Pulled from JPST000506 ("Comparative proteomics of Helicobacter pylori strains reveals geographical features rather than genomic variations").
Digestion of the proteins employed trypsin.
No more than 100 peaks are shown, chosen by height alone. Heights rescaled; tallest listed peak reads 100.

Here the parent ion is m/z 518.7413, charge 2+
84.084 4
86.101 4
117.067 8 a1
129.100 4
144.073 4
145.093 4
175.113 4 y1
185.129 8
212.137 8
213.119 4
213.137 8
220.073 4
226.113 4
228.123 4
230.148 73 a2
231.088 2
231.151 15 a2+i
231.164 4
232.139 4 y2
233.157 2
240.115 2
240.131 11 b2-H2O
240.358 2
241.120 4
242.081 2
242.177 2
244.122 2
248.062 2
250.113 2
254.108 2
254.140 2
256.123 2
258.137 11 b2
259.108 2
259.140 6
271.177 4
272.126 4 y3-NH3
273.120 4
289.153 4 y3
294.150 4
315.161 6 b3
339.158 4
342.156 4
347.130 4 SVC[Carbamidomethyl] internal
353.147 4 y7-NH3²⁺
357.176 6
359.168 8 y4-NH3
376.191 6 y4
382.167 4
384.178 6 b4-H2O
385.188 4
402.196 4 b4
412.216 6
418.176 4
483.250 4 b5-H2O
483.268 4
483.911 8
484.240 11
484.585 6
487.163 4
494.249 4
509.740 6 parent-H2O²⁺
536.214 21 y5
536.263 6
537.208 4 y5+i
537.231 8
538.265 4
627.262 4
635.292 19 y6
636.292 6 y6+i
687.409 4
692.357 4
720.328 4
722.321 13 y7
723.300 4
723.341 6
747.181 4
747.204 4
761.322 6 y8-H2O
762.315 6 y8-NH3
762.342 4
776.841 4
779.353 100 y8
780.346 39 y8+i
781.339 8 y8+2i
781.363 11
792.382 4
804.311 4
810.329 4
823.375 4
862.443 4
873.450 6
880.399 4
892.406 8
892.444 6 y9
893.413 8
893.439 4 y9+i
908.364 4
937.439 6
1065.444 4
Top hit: [Carbamidomethyl]-SLGSVC[Carbamidomethyl]SGGR
Reliability: 80%
Alternatives: something unlisted (20%)
Measured neutral mass: 1035.468 Da